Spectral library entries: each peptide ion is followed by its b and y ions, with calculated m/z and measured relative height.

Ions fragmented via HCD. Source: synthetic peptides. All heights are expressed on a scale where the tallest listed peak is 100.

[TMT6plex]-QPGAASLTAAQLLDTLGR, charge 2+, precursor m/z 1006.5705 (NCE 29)
175.119	7	y1
232.140	2	y2
345.224	2	y3
358.229	100	b1
446.272	31	y4
455.282	2	b2
512.303	3	b3
561.299	4	y5
583.340	8	b4
654.377	8	b5
674.383	4	y6
741.409	5	b6
787.467	4	y7
827.960	17	y17 2+
854.493	4	b7
915.526	4	y8
955.541	5	b8
986.563	7	y9
1026.578	5	b9
1057.600	8	y10
1097.615	6	b10
1158.648	12	y11
1225.674	5	b11
1271.732	6	y12
1338.758	4	b12
1358.764	12	y13
1429.801	10	y14
1451.842	3	b13
1500.838	4	y15
1557.859	5	y16
1566.869	12	b14
1654.912	97	y17
1838.022	2	b17

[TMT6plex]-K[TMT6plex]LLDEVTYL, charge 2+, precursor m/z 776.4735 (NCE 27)
295.165	12	y2
396.213	5	y3
464.815	31	b4 2+
495.281	1	y4
529.337	20	b5 2+
578.871	49	b6 2+
587.428	2	b1
629.395	100	b7 2+
700.512	2	b2
710.926	68	b8 2+
813.596	2	b3
928.623	3	b4
1057.666	4	b5
1156.734	10	b6
1257.782	6	b7

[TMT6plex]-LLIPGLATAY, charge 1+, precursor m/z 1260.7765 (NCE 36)
343.254	49	b1
456.338	100	b2
569.422	39	b3
692.361	3	y7
723.497	6	b5
836.581	3	b6
907.618	2	b7

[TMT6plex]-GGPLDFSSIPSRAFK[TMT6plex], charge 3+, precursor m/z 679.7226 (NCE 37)
287.192	11	b1
344.213	13	b2
375.745	2	y4 2+
376.276	13	y1
419.261	1	y5 2+
441.266	1	b3
467.787	14	y6 2+
523.344	11	y2
524.329	7	y7 2+
554.350	10	b4
567.845	4	y8 2+
594.381	17	y3
611.361	5	y9 2+
669.377	91	b5
684.896	100	y10 2+
722.393	8	b12 2+
742.409	7	y11 2+
757.912	1	b13 2+
798.951	2	y12 2+
816.445	8	b6
831.446	4	b14 2+
837.514	1	y5
847.477	12	y13 2+
875.988	12	y14 2+
903.477	7	b7
934.567	21	y6
990.509	25	b8
1047.651	3	y7
1103.593	12	b9
1134.683	4	y8
1221.715	5	y9
1368.784	4	y10
1483.811	3	y11

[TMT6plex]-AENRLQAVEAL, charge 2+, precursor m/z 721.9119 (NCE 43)
132.102	82	y1
203.139	48	y2
301.207	88	b1
332.182	4	y3
407.243	20	b5 2+
430.250	96	b2
431.250	9	y4
471.272	100	b6 2+
506.790	95	b7 2+
507.291	30	y9 2+
544.293	41	b3
556.325	57	b8 2+
620.846	93	b9 2+
630.346	11	y6
656.365	23	b10 2+
700.394	11	b4
813.478	18	b5
899.531	7	y8
941.537	12	b6
1012.574	14	b7
1013.574	34	y9
1111.642	5	b8
1142.616	9	y10
1240.685	5	b9

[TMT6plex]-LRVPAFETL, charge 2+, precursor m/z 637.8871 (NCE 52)
132.102	79	y1
233.150	54	y2
343.254	100	b1
348.242	54	b4 2+
383.760	32	b5 2+
499.355	75	b2
521.816	4	b7 2+
598.424	7	b3
695.477	11	b4
766.514	21	b5
913.582	4	b6

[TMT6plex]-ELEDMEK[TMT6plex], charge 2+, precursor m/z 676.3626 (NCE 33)
359.213	70	b1
376.276	63	y1
472.297	26	b2
505.318	30	y2
601.339	41	b3
636.359	96	y3
716.366	100	b4
751.386	30	y4
847.407	16	b5
880.428	23	y5
976.449	23	b6
993.512	39	y6

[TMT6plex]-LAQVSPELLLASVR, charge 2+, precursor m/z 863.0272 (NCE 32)
175.119	41	y1
274.187	5	y2
343.254	100	b1
361.219	9	y3
414.291	70	b2
432.257	10	y4
542.350	92	b3
545.341	10	y5
641.418	76	b4
658.425	6	y6
728.450	64	b5
771.509	25	y7
900.551	2	y8
954.546	28	b7
997.604	55	y9
1067.630	22	b8
1084.636	87	y10
1180.714	19	b9
1183.704	44	y11
1293.798	14	b10
1311.763	39	y12
1364.835	9	b11
1382.800	74	y13
1451.867	4	b12

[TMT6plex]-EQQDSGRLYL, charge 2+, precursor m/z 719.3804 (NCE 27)
295.165	9	y2
359.213	13	b1
487.271	6	b2
515.759	21	b7 2+
572.301	10	b8 2+
615.330	5	b3
621.372	3	y5
653.833	30	b9 2+
708.404	88	y6
730.357	100	b4
817.389	3	b5
823.431	4	y7
951.489	4	y8
1079.548	9	y9

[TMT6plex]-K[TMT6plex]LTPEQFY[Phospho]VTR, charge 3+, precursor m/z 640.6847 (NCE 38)
175.119	33	y1
276.167	9	y2
294.218	28	b1 2+
350.760	42	b2 2+
375.235	5	y3
383.170	1	y5 2+
401.284	100	b3 2+
449.810	2	b4 2+
514.331	30	b5 2+
560.247	10	y8 2+
578.361	43	b6 2+
587.428	10	b1
618.265	8	y4
651.895	35	b7 2+
700.512	7	b2
765.333	12	y5
773.410	20	b8 2+
801.560	11	b3
822.944	5	b9 2+
873.468	11	b10 2+
893.392	3	y6
1022.434	5	y7
1027.655	3	b5
1119.487	38	y8
1220.535	5	y9
1333.619	4	y10

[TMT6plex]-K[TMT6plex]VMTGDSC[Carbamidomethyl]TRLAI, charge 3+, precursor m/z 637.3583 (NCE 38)
132.102	11	y1
203.139	13	y2
294.218	53	b1 2+
316.223	1	y3
343.752	47	b2 2+
409.272	53	b3 2+
459.796	23	b4 2+
472.324	4	y4
488.307	9	b5 2+
545.820	100	b6 2+
573.372	8	y5
587.428	11	b1
589.336	28	b7 2+
669.352	23	b8 2+
686.497	4	b2
719.875	14	b9 2+
733.403	5	y6
797.926	2	b10 2+
817.537	2	b3
820.435	69	y7
854.468	3	b11 2+
992.483	14	y9
1090.633	2	b6
1093.531	19	y10
1224.571	12	y11
1323.640	9	y12